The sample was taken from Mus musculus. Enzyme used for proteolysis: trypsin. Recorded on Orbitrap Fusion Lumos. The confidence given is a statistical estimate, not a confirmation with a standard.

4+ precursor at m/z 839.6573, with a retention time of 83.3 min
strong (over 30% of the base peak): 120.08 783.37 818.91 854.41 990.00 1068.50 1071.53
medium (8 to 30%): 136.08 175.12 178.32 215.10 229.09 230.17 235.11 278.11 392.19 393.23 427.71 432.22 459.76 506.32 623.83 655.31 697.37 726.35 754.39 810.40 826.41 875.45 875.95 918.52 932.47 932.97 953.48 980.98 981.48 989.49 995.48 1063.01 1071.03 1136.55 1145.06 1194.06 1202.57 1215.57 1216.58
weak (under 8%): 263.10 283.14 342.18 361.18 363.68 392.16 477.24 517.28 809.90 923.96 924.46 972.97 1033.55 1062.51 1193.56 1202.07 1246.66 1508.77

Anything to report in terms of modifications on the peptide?
Yes, it has a TMT 6/10/11-plex tag on the N-terminus, methylthio (MMTS) blocking on C3 and a TMT 6/10/11-plex tag on K20.

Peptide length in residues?
25 residues.

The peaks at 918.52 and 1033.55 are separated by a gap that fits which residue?
The gap comes to 115.03. The residue that fits is aspartate (D), residue mass 115.03.

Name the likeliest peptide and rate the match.
(tmt)-YLC(mmts)AGAVDFYNNLENFNVDK(tmt)EAGER
Reliability: very strong
Alternative assignments: none close

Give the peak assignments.
mz,ion
175.12,y_1+
361.18,y_3+
432.22,y_4+
918.52,y_6+
459.76,y_6++
1033.55,y_7+
517.28,y_7++
1246.66,y_9+
623.83,y_9++
697.37,y_10++
754.39,y_11++
818.91,y_12++
875.45,y_13++
932.47,y_14++
989.49,y_15++
1071.03,y_16++
1202.07,y_18++
393.23,b_1+
506.32,b_2+
655.31,b_3+
726.35,b_4+
783.37,b_5+
854.41,b_6+
953.48,b_7+
1068.50,b_8+
1215.57,b_9+
809.90,y_12-H2O++
810.40,y_12-NH3++
923.96,y_14-NH3++
980.98,y_15-NH3++
1062.51,y_16-NH3++
1193.56,y_18-NH3++
826.41,a_6+
215.10,int(VD)
229.09,int(NN)
235.11,int(DF-CO)
263.10,int(DF)
278.11,int(YN)
342.18,int(NNL)
392.16,int(YNN)
120.08,imm. F
136.08,imm. Y
230.17,intact tag
875.95,y_13++ 13C
924.46,y_14-NH3++ 13C
932.97,y_14++ 13C
981.48,y_15-NH3++ 13C
990.00,y_15++ 13C
1063.01,y_16-NH3++ 13C
1194.06,y_18-NH3++ 13C
1216.58,b_9+ 13C

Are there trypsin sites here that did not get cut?
1 skipped, after K20.

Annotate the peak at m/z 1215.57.
You are looking at b_9+ at m/z 1215.57, which corresponds to the first 9 residues (YLCAGAVDF), charge 1+.

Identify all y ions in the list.
y1, y3, y4, y6, y7, y9, y10, y11, y12, y13, y14, y15, y16 and y18.